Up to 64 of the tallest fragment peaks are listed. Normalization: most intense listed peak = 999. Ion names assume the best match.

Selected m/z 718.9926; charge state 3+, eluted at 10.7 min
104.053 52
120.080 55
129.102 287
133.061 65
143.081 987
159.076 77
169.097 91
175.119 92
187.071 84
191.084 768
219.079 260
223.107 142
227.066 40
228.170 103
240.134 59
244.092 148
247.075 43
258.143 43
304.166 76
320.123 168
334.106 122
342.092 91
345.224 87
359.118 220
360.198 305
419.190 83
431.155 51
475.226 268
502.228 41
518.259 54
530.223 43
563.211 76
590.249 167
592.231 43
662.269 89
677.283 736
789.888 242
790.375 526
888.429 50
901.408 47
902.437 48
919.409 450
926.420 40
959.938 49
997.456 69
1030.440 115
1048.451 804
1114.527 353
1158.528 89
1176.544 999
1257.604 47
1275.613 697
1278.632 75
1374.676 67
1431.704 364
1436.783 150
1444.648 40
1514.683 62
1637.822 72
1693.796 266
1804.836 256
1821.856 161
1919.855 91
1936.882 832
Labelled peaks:
104.053 → immonium M
120.080 → immonium F
175.119 → y1+
191.084 → a2+
219.079 → b2+
228.170 → internal VK
240.134 → internal KE-H2O
244.092 → internal DQ
247.075 → internal MD
258.143 → internal KE
304.166 → internal FGV
320.123 → internal DFG
334.106 → b3+
359.118 → internal DQD
360.198 → y3+
419.190 → internal DFGV
475.226 → y4+
590.249 → y5+
677.283 → y6+
789.888 → y14++
919.409 → y8+
959.938 → y17-H2O++
1030.440 → y9-H2O+
1048.451 → y9+
1158.528 → y10-H2O+
1176.544 → y10+
1257.604 → y11-H2O+
1275.613 → y11+
1374.676 → y12+
1431.704 → y13+
1693.796 → y15+
1804.836 → y16-NH3+
1821.856 → y16+
1919.855 → y17-NH3+
1936.882 → y17+
Peptide candidates: {"SMDQDFGVVKEEISDDNAR": 0.99}
Modified residues: none
Formula: C88H139N25O36S
Monoisotopic mass: 2153.9535 Da
Intensity explained: 71%
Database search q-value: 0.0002
Precursor neutral mass: 2153.956 Da
Residues whose order the peaks leave open: S1-M2, E12-I13, N17-A18

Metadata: The digestion used trypsin. Data were collected on Orbitrap Fusion Lumos.